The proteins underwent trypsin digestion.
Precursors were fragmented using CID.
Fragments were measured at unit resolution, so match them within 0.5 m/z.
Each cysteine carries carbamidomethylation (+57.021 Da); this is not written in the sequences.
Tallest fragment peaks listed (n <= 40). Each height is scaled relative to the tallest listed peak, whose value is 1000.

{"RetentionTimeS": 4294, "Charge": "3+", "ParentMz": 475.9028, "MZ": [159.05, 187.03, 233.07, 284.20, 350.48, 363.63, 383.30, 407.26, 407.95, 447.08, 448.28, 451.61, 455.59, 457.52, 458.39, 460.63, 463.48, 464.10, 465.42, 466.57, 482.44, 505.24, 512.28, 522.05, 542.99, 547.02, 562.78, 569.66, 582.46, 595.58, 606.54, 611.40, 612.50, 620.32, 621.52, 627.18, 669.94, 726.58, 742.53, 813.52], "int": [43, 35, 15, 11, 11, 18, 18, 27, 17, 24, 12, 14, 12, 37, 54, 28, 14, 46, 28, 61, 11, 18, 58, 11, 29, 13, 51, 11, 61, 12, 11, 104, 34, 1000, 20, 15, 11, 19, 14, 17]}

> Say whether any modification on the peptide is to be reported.
Yes, it carries a heavy SILAC label on K13.

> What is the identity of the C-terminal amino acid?
The residue is lysine (K).

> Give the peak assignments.
512.28 is y9++ | 562.78 is y10++ +T | 620.32 is y11++ +D | 187.03 is b2+ +SV | 611.40 is y11-H2O++ | 407.26 is b8-H2O++ | 159.05 is a2+

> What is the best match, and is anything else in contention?
SVDTPAIFMDHGK[Label:13C(6)15N(2)]
Chance of being right: 0.99
Close rivals: none found

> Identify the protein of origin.
Glutamate-1-semialdehyde 2,1-aminomutase 1 (hemL1, A6QHK1), residues 30 to 42.

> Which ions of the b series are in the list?
b2.

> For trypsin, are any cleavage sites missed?
Zero.

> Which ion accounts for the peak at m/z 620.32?
The peak at m/z 620.32 is assigned to y11++, which represents the last 11 residues (DTPAIFMDHGK), charge 2+.